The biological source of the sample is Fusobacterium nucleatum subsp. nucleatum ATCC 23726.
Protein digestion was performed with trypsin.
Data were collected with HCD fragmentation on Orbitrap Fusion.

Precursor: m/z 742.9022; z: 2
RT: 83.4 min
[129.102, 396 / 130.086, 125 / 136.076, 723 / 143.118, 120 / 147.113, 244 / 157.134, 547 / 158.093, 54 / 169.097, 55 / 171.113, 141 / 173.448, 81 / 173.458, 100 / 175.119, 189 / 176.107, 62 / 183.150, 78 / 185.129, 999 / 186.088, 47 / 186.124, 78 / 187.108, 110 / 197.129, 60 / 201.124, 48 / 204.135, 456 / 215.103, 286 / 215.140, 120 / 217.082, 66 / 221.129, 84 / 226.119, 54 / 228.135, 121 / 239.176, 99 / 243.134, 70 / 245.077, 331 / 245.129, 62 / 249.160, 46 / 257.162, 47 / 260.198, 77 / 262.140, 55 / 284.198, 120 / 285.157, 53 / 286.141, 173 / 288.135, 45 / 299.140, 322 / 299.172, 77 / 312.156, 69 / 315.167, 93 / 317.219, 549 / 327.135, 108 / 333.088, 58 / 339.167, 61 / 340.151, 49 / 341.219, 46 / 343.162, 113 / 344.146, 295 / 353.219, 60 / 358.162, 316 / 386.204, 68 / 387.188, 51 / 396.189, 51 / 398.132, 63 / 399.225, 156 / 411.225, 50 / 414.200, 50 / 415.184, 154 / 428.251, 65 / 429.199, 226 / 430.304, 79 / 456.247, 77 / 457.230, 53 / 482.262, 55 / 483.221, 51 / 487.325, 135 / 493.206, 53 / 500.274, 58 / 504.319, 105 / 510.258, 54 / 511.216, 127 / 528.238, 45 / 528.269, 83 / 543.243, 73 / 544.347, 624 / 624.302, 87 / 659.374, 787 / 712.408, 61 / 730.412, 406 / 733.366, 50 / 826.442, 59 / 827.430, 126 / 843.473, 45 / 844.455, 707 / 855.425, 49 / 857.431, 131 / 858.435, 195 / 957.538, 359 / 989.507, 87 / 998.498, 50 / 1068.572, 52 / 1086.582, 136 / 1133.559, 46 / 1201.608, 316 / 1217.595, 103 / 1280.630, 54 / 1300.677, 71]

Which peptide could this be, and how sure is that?
LAVDEINAN(+0.98)GGILGK (0.99)

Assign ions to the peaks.
129.102 = y1-H2O, 130.086 = y1-NH3, 143.118 = AV-CO internal, 147.113 = y1, 157.134 = a2, 158.093 = NA-CO internal, 171.113 = AV internal, 185.129 = b2, 186.088 = NA internal, 186.124 = y2-H2O, 187.108 = y2-NH3, 204.135 = y2, 215.103 = VD internal, 215.140 = EI-CO internal, 217.082 = DE-CO internal, 228.135 = IN internal, 243.134 = EI internal, 245.077 = DE internal, 284.198 = b3, 286.141 = AVD internal, 299.172 = INA internal, 317.219 = y3, 340.151 = DEI-H2O internal, 341.219 = GGIL internal, 343.162 = N(+0.98)GGI internal, 344.146 = VDE internal, 358.162 = DEI internal, 399.225 = b4, 414.200 = INAN(+0.98) internal, 415.184 = AVDE internal, 430.304 = y4, 457.230 = VDEI internal, 487.325 = y5, 500.274 = a5, 510.258 = b5-H2O, 528.269 = b5, 544.347 = y6, 659.374 = y7, 730.412 = y8, 827.430 = y9-NH3, 844.455 = y9, 957.538 = y10, 1068.572 = y11-H2O, 1086.582 = y11, 1201.608 = y12, 1300.677 = y13

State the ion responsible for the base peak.
The peak at m/z 185.129 is assigned to b2, which represents the first 2 residues (LA), charge 1+.